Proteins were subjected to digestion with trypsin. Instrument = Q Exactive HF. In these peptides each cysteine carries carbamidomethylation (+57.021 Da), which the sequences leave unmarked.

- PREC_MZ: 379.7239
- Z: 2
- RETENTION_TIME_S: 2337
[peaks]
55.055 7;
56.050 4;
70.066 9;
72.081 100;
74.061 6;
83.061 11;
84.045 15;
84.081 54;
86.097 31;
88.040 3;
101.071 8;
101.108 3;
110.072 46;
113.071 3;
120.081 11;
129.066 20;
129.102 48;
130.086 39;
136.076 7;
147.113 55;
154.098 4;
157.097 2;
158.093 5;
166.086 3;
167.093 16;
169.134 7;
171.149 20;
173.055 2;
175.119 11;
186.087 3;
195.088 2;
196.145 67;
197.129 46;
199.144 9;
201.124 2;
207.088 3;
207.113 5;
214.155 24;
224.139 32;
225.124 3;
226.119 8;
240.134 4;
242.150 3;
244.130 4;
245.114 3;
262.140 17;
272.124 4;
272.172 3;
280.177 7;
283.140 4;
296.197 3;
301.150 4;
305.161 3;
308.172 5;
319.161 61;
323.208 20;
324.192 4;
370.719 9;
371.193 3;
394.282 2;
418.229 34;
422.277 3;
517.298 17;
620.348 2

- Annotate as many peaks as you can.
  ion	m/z
y1 +K	147.113
y2 +D	262.140
y3 +G	319.161
y4 +V	418.229
y5 +V	517.298
b2 +QI	242.150
y1-18	129.102
y1-17	130.086
y2-18	244.130
y2-17	245.114
y3-18	301.150
b2-18	224.139
b2-17	225.124
b3-18	323.208
b3-17	324.192
b4-18	422.277
a1	101.071
a2	214.155
parent-18(2+)	370.719
int(VG)	157.097
int(VV-28)	171.149
int(GD)	173.055
int(VV)	199.144
int(VGD)	272.124
int(VVGD)	371.193
V immonium	72.081
Q-17 immonium	84.045
K-17 immonium	84.081
L/I immonium	86.097
D immonium	88.040
K immonium	101.108

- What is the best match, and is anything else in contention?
  QIVVGDK [very high]